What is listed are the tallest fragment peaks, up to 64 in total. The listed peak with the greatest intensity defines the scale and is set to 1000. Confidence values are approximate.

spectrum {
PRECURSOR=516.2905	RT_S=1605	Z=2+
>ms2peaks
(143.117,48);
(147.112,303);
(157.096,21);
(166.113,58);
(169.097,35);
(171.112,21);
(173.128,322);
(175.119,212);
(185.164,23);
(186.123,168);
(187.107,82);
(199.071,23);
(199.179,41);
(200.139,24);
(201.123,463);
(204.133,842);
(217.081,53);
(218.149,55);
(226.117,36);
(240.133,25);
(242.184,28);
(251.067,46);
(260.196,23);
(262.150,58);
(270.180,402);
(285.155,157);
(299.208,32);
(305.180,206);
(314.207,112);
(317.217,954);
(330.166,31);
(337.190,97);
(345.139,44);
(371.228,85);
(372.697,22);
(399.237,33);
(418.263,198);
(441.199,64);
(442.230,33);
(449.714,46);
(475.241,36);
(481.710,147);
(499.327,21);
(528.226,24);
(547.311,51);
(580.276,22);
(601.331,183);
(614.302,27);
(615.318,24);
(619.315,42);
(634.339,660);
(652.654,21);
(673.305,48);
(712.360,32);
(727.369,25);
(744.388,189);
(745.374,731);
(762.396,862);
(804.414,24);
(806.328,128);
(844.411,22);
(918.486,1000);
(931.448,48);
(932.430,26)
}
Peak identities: y8 (918.486) | y7 (762.396) | y7-NH3 (745.374) | y6 (634.339) | y2-NH3 (201.123) | b2 (270.180) | y1 (147.112) | y3 (305.180) | y4 (418.263) | y7-H2O (744.388) | internal-K(fo)Q (285.155) | y2 (218.149) | internal-SE (217.081) | y5 (547.311) | internal-QSE (345.139) | internal-SEL (330.166) | a2 (242.184) | y2-H2O (200.139) | internal-SE-H2O (199.071) | y7-H2O 2+ (372.697)
Peptide call: IK(fo)QSELSAK 90%
PTMs: formylation on K2; Chemical formula: C44H78N12O16; Precursor mass error: +0.6 ppm; Share of listed intensity explained: 55%; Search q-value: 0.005; Protein: Apolipoprotein C-I (APOC1, P02654); Protein positions: 55-63; Organism: Homo sapiens; Observed mass: 1030.566 Da

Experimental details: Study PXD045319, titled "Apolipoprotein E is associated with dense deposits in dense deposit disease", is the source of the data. Taxon: Homo sapiens. Recorded for this sample: material: laser-microdissected glomeruli (FFPE kidney biopsy); clinical group: dense deposit disease. The digest was prepared with trypsin.